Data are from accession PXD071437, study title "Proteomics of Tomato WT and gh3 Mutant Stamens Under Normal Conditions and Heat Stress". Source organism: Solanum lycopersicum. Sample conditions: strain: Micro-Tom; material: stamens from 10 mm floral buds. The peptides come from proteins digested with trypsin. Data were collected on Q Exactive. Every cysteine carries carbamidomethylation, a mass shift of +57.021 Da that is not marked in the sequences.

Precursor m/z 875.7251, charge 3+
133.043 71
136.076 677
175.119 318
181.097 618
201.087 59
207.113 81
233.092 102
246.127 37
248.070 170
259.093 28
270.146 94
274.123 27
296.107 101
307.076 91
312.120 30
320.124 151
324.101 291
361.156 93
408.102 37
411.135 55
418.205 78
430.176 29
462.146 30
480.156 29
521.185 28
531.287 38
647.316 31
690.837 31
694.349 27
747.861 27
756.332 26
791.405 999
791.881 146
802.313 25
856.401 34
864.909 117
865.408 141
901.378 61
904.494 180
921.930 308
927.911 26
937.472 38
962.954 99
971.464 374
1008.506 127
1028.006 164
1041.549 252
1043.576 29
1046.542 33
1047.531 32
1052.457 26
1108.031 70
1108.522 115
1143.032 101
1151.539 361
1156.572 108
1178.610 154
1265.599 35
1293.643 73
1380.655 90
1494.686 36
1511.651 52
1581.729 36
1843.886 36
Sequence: YCSCIVNFSNSHDHLPYLQDR [0.99]
Modifications: only the fixed ones
Mass error: -0.1 ppm
Backbone bonds with an ion: 18 of 20
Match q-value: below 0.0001
Protein match: Bifunctional inhibitor/plant lipid transfer protein/seed storage helical domain-containing protein (A0A3Q7HCI1)
Taxon: Solanum lycopersicum
Fragment assignments:
mz,ion
791.405,y6
136.076,Imm-Y
971.464,y16++
1151.539,y19++
175.119,y1
921.930,y15++
324.101,b2
1041.549,y8
904.494,y7
248.070,internal-CS
1028.006,y17++
865.408,y14++ isotope
864.909,y14++
1156.572,y9
296.107,a2
1143.032,y19-NH3++
962.954,y16-NH3++
361.156,internal-SCI
1380.655,y11
418.205,y3
1293.643,y10
133.043,Imm-C(cam)
1108.031,y18++
411.135,b3
531.287,y4
246.127,internal-CI-CO
408.102,internal-CSC
1494.686,y12
1581.729,y13
856.401,y14-NH3++
647.316,y10++
690.837,y11++
521.185,internal-CSCI
274.123,internal-CI
747.861,y12++
694.349,y5